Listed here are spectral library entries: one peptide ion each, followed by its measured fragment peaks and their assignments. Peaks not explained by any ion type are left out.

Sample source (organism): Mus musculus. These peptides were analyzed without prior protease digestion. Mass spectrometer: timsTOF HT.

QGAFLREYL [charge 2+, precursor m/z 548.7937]
328.680   47 (b6-NH3²⁺)
392.707   111 (b7-H2O²⁺)
474.238   34 (b8-H2O²⁺)
483.245   107 (b8²⁺)
539.788   999 (precursor-H2O²⁺)
580.306   175 (y4)
656.354   220 (b6-NH3)
693.398   302 (y5)
785.393   200 (b7-NH3)
840.468   139 (y6)
911.492   77 (y7)
948.456   59 (b8-NH3)
968.515   211 (y8)
Confidence: 99%

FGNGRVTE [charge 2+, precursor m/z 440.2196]
205.098   16 (b2)
291.142   13 (a3)
357.687   27 (b7-H2O²⁺)
431.699   31 (precursor-NH3²⁺)
504.274   25 (y4)
532.266   31 (b5)
561.300   189 (y5)
631.340   35 (b6)
657.332   28 (y6-H2O)
675.342   468 (y6)
704.380   23 (a7)
714.353   35 (y7-H2O)
714.371   13 (b7-H2O)
715.342   232 (b7-NH3)
732.365   999 (b7)
Confidence: 99%